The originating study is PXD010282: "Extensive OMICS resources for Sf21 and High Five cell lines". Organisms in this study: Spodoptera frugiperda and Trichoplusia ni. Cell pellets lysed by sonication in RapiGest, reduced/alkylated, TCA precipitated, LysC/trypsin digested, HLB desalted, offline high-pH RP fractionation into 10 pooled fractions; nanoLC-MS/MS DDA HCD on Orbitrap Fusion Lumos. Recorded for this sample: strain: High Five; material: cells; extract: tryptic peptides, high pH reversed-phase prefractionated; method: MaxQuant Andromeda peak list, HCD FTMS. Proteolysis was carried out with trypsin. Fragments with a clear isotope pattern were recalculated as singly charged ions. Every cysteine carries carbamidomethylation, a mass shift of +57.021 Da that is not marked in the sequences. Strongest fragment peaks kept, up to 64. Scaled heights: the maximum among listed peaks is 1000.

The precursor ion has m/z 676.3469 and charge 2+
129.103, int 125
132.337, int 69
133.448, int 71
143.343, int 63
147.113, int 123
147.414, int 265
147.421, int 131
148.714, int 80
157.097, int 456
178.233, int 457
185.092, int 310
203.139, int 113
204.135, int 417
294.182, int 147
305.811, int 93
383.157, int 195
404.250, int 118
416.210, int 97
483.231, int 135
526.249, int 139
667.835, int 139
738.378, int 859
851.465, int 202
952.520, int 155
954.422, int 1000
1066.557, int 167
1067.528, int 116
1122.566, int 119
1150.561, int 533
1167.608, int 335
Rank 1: SPTNTIGYNSLGK
Conf.: 0.50
Other possibilities: SPTNTLGYNSIGK (prob. 0.50)
The I/L forms fit the peaks equally well.
Precursor neutral mass: 1350.679 Da
Peak assignments (top candidate):
- 129.103: y1-H2O+
- 147.113: y1+
- 157.097: a2+
- 185.092: b2+
- 204.135: y2+
- 383.157: b4-NH3+
- 404.250: y4+
- 667.835: precursor-NH3++
- 738.378: y7+
- 851.465: y8+
- 952.520: y9+
- 1066.557: y10+
- 1150.561: y11-NH3+
- 1167.608: y11+